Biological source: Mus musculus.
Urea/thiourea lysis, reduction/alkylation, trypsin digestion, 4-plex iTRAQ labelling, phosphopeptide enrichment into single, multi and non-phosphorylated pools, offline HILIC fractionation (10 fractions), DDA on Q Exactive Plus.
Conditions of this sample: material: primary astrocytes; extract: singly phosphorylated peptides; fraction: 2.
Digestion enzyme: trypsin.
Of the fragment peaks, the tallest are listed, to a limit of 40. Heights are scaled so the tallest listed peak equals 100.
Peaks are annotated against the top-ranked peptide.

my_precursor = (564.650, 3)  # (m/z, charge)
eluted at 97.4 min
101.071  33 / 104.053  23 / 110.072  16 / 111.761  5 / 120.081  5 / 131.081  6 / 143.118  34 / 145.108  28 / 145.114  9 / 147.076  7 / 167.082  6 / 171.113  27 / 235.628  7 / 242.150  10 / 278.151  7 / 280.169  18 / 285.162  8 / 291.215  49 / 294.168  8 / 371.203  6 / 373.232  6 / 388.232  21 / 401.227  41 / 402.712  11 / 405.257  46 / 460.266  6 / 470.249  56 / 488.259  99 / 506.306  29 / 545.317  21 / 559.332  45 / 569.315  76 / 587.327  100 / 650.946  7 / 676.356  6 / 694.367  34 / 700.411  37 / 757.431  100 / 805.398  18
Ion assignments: 291.215 -> y1 +K[+144.1021], 405.257 -> y2 +N, 506.306 -> y3 +T, 694.367 -> y5 +MG, 401.227 -> b3 +[+144.1021]-AGQ, 488.259 -> b4 +S, 587.327 -> b5 +V, 700.411 -> b6 +I, 757.431 -> b7 +G, 388.232 -> y2-NH3, 545.317 -> y4-H2O, 676.356 -> y5-H2O, 805.398 -> y6-NH3, 402.712 -> y6-H2O^2+, 470.249 -> b4-H2O, 569.315 -> b5-H2O, 373.232 -> a3, 460.266 -> a4, 559.332 -> a5, 143.118 -> internal IG-CO, 171.113 -> internal IG, 242.150 -> internal LQ, 101.071 -> imm(Q), 104.053 -> imm(M), 145.108 -> whole tag
Possible sequences:
#1 [+144.1021]-AGQSVIGLQMGTNK[+144.1021] (99%)
Modifications: an iTRAQ 4-plex tag on the N-terminus and an iTRAQ 4-plex tag on K14
Elemental formula: C66[13C]6H126N20[15N]2O22S
Matched intensity: 89%
Backbone bonds with an ion: 9 of 13
Source protein: Calponin-3 (Cnn3, Q9DAW9)
Location: 159-172
Stretches of unproven order: A1-Q3, L8-Q9, M10-G11